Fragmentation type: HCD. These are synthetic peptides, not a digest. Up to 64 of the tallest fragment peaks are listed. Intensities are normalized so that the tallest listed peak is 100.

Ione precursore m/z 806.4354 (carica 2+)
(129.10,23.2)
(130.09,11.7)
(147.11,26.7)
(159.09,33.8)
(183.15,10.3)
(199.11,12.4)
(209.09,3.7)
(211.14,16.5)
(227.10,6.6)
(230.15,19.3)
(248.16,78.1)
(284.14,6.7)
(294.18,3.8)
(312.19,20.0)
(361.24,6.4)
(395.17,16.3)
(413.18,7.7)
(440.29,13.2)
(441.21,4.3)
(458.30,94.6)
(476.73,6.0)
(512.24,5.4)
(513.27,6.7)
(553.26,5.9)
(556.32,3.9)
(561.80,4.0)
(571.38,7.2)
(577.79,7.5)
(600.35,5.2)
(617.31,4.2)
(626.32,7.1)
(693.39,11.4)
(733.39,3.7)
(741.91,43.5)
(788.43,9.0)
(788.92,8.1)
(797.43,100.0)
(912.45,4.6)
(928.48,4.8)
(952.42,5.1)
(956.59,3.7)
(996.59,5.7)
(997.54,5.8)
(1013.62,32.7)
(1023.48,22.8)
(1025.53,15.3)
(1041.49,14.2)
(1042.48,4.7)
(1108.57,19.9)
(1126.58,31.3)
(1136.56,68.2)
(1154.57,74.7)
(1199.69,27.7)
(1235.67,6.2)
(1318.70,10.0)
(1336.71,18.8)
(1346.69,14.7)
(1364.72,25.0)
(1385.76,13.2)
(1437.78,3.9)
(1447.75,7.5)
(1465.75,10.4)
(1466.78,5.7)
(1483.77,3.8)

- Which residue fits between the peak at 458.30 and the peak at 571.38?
  Gap: 113.08 | Match: leucine or isoleucine (L/I) | Residue mass: 113.08

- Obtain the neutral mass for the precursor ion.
  1610.856 Da, calculated as (m/z − 1.00728) × 2.

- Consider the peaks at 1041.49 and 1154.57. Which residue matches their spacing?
  Spacing 113.08 -> leucine or isoleucine (L/I), residue mass 113.08.

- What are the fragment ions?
  147.11 -> y1 +K, 248.16 -> y2 +T, 361.24 -> y3 +L, 458.30 -> y4 +P, 571.38 -> y5 +L, 956.59 -> y9, 1199.69 -> y11 +WG, 600.35 -> y11++, 1385.76 -> y12 +W, 693.39 -> y12++, 741.91 -> y13++ +P, 227.10 -> b2 +EP, 413.18 -> b3 +W, 1041.49 -> b9, 1154.57 -> b10 +L, 577.79 -> b10++, 626.32 -> b11++ +P, 1364.72 -> b12 +L, 1465.75 -> b13 +T, 129.10 -> y1-H2O, 130.09 -> y1-NH3, 230.15 -> y2-H2O, 440.29 -> y4-H2O, 209.09 -> b2-H2O, 395.17 -> b3-H2O, 441.21 -> b7-H2O++, 476.73 -> b8-H2O++, 1023.48 -> b9-H2O, 512.24 -> b9-H2O++, 1136.56 -> b10-H2O, 617.31 -> b11-H2O++, 1346.69 -> b12-H2O, 1447.75 -> b13-H2O, 199.11 -> a2, 1126.58 -> a10, 1336.71 -> a12, 797.43 -> precursor-H2O++, 183.15 -> internal LP-CO, 211.14 -> internal LP, 284.14 -> internal PW, 294.18 -> internal PLT-H2O, 312.19 -> internal PLT, 159.09 -> immonium W

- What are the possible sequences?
  EPWWGSRAALPLTK 0.99

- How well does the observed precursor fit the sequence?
  Referenced to the computed m/z of 806.4357, the error is -0.4 ppm.